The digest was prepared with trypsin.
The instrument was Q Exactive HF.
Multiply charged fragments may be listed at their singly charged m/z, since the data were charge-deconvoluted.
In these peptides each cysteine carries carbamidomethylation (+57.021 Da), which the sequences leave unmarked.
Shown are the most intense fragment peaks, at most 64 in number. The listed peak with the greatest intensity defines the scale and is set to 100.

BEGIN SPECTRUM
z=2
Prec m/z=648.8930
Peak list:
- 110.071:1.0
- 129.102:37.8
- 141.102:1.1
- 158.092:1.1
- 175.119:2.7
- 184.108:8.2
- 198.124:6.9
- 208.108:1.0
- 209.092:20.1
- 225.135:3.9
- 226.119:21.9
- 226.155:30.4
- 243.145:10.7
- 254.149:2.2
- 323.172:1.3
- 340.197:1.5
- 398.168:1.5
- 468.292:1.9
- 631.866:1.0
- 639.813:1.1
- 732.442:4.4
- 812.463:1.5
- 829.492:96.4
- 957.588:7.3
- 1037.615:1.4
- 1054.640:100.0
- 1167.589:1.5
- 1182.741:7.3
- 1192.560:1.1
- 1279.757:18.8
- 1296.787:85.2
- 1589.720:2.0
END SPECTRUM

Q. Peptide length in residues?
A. 11 residues.

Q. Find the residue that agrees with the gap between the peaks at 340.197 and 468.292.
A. Difference 128.095, in line with lysine (K) (residue mass 128.095).

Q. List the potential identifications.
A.
- NKPKPPIFVTR (confidence 0.99)

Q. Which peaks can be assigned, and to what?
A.
1054.64 y9
829.49 y7
226.16 internal KP
226.12 b2-NH3
243.15 b2
1182.74 y10
957.59 y8
732.44 y6
225.14 b2-H2O
175.12 y1
468.29 b4
340.20 b3
812.46 y7-NH3
1037.62 y9-NH3
323.17 b3-NH3
158.09 y1-NH3

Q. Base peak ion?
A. The ion y9 gives the peak at m/z 1054.640; it corresponds to the last 9 residues (PKPPIFVTR), charge 1+.

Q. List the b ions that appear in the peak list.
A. b2, b3 and b4.